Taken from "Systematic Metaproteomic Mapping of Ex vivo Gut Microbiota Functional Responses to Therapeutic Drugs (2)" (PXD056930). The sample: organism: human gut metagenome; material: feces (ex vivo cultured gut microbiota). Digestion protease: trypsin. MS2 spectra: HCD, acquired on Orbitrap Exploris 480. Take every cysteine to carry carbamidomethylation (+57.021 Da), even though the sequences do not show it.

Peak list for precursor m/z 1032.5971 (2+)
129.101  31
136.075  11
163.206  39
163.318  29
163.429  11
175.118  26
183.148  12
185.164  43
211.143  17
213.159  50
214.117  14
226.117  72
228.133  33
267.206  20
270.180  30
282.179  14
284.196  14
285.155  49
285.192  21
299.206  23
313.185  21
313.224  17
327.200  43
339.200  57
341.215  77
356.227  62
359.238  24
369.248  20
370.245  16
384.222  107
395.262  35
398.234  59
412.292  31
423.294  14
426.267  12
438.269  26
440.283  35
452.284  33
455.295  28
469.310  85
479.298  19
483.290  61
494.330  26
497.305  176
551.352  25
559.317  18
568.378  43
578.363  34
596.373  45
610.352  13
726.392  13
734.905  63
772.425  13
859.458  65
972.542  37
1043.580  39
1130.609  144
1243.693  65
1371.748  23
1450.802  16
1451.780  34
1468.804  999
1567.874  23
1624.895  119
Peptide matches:
1. IVAGVGVPQISAISNVAEALR | 99%
Modified residues: none | Precursor mass error: +2.8 ppm | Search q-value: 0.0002 | Precursor neutral mass: 2063.180 Da
Peak assignments: 175.118 = y1, 185.164 = a2, 213.159 = b2, 214.117 = internal NV, 226.117 = internal PQ, 228.133 = internal VAG, 284.196 = b3, 285.155 = internal NVA, 313.185 = internal GVGV, 313.224 = a4, 327.200 = internal VAGV, 339.200 = internal PQI, 341.215 = b4, 359.238 = y3, 412.292 = a5, 438.269 = internal VPQI, 440.283 = b5, 469.310 = a6, 479.298 = b6-H2O, 497.305 = b6, 559.317 = y5, 568.378 = a7, 578.363 = b7-H2O, 596.373 = b7, 610.352 = internal PQISAI, 726.392 = y14-NH3 2+, 734.905 = y14 2+, 772.425 = y7, 859.458 = y8, 972.542 = y9, 1043.580 = y10, 1130.609 = y11, 1243.693 = y12, 1371.748 = y13, 1450.802 = y14-H2O, 1451.780 = y14-NH3, 1468.804 = y14, 1567.874 = y15, 1624.895 = y16